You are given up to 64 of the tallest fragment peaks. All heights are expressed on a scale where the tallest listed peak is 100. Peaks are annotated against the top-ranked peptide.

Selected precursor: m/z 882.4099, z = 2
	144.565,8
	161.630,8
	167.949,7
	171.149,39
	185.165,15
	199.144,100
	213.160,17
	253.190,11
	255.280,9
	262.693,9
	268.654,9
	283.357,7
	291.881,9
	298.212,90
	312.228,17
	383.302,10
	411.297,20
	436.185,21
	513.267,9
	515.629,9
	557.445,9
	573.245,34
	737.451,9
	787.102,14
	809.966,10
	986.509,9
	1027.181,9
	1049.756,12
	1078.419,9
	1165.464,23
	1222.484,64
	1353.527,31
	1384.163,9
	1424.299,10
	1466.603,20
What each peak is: {"y3": 436.19, "y4": 573.25, "y9": 1078.42, "y10": 1165.46, "y11": 1222.48, "y12": 1353.53, "y13": 1466.60, "b2": 199.14, "b3": 298.21, "b4": 411.30, "a2": 171.15, "a4": 383.30, "internal-VL-CO": 185.17, "internal-VL": 213.16, "internal-VVL": 312.23}
Candidate: VVVLMGSTSDMAHC(+57.02)EK
Chance of being right: 99%
Modified residues: carbamidomethylation on C14; Chemical formula: C72H122N20O25S3; Precursor error: +0.0 ppm; Intensity explained: 73%; Backbone bonds with an ion: 8 of 15; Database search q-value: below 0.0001; Species: Dicentrarchus labrax; Stretches of unproven order: T8-A12, C14-K16

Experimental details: The sample material stems from Dicentrarchus labrax. The sample: material: liver; time: 85 days of feeding. Enzyme: trypsin. The measurements were made on Q Exactive.